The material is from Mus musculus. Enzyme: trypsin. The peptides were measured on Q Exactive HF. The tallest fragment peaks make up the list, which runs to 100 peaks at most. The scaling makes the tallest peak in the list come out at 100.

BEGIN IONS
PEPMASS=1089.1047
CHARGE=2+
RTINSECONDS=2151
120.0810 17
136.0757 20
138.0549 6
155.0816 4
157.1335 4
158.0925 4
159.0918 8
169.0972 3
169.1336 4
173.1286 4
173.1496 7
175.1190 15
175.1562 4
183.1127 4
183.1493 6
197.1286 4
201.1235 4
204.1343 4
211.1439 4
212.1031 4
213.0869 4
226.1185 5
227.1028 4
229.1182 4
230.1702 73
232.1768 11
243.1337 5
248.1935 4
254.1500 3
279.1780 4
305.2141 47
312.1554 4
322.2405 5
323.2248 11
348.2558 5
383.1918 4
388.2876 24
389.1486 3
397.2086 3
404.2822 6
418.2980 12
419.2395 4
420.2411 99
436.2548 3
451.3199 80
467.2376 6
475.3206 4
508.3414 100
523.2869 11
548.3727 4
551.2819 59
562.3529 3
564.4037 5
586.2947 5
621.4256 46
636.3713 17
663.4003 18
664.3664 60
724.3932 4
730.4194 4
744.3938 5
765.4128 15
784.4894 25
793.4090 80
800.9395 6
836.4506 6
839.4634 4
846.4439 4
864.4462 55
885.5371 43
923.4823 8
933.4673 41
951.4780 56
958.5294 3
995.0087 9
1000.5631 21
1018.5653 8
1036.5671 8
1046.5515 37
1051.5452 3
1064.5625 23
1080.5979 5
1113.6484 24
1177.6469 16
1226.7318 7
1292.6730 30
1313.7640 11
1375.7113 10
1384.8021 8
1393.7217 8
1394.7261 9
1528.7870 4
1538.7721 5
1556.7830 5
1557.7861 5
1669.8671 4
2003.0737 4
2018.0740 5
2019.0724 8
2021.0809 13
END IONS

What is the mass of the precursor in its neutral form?
Take the m/z, subtract 1.00728, multiply what remains by 2, and you get 2176.195 Da.

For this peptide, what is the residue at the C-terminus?
Lysine, K.

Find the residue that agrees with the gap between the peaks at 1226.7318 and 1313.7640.
Observed difference: 87.0322. Matching residue: serine (S). Residue mass: 87.0320.

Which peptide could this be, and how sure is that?
(tmtpro)-DMLEASILDTYLGK(tmtpro)
Assignment confidence: secure

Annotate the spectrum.
- y1, 451.3199
- y2, 508.3414
- y3, 621.4256
- y4, 784.4894
- y5, 885.5371
- y6, 1000.5631
- y7, 1113.6484
- y8, 1226.7318
- y9, 1313.7640
- y10, 1384.8021
- b1, 420.2411
- b2, 551.2819
- b3, 664.3664
- b4, 793.4090
- b5, 864.4462
- b6, 951.4780
- b7, 1064.5625
- b8, 1177.6469
- b9, 1292.6730
- b10, 1393.7217
- b11, 1556.7830
- b12, 1669.8671
- b6-H2O, 933.4673
- b7-H2O, 1046.5515
- b10-H2O, 1375.7113
- b11-H2O, 1538.7721
- a2, 523.2869
- a3, 636.3713
- a4, 765.4128
- a5, 836.4506
- a6, 923.4823
- a7, 1036.5671
- a11, 1528.7870
- parent-NH3(2+), 1080.5979
- SI-CO internal, 173.1286
- SI-H2O internal, 183.1127
- SI internal, 201.1235
- LD internal, 229.1182
- LE internal, 243.1337
- immonium Y, 136.0757
- intact tag, 305.2141
- b10 isotope, 1394.7261
- b11 isotope, 1557.7861

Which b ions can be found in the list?
b1, b2, b3, b4, b5, b6, b7, b8, b9, b10, b11 and b12.

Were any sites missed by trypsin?
None present.

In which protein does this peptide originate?
T-complex protein 1 subunit theta (Cct8, P42932), residues 491 to 504; it is shared, with other genes numbering 1.